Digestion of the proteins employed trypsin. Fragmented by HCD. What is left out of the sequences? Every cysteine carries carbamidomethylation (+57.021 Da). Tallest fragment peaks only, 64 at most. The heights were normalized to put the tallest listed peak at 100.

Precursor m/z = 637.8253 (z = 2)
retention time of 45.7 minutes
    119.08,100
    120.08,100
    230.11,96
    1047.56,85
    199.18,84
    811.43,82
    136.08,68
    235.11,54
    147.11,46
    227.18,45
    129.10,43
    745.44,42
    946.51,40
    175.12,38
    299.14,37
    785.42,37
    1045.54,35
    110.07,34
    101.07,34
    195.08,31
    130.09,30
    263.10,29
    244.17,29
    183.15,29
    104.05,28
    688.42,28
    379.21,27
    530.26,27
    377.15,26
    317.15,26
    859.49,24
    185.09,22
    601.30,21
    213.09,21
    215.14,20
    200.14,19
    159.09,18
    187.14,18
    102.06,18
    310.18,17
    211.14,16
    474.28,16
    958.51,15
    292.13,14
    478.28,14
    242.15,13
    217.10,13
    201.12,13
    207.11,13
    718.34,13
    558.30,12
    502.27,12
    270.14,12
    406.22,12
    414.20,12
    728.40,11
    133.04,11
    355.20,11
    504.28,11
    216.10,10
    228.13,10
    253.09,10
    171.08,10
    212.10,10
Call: TQSFPLAGYYK (prob. 99%)
PTMs: none
Explained intensity: 40%
Precursor neutral mass: 1273.636 Da
Order not fixed by the main ion series: T1-Q2, P5-L6, G8-Y9
Marked peaks: imm Q = 101.07, imm F = 120.08, y1-H2O = 129.10, y1-NH3 = 130.09, imm Y = 136.08, y1 = 147.11, b2-H2O = 212.10, b2-NH3 = 213.09, b2 = 230.11, int LAG = 242.15, int AGY = 292.13, b3-H2O = 299.14, y2 = 310.18, b3 = 317.15, y7++ = 406.22, int PLAGY = 502.27, y4 = 530.26, y5 = 601.30, y7 = 811.43, y8 = 958.51, y9 = 1045.54